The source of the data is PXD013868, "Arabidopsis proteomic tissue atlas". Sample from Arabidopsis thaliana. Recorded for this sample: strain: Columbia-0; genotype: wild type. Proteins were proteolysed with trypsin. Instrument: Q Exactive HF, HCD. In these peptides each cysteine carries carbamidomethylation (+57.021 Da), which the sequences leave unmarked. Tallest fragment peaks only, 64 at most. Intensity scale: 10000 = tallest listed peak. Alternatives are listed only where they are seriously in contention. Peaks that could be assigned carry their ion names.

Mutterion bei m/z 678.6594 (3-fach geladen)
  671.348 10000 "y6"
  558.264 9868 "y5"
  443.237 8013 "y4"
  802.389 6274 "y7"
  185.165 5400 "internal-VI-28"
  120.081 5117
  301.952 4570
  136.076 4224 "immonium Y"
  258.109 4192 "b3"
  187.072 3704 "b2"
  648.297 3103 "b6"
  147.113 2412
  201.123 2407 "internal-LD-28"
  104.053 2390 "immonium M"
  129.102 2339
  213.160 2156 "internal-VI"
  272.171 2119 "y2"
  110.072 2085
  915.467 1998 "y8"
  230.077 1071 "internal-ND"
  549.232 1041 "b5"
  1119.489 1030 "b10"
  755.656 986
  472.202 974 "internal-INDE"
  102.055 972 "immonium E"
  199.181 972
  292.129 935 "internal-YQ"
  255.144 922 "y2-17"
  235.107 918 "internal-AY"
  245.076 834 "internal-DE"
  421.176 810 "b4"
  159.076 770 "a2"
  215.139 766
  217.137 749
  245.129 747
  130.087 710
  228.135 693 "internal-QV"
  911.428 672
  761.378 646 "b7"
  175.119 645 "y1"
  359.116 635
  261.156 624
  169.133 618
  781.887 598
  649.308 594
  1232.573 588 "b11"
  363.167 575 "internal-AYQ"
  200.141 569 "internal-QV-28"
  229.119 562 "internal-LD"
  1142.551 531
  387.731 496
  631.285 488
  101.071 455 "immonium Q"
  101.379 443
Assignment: DAAYQVINDELMLDGNPR
Confidence: 99%
PTMs: none; Error: +1.9 ppm; Share of listed intensity explained: 75%; Backbone bonds with an ion: 13 of 17; Residues the ladder does not order: D1-A2, N8-E10, G15-N16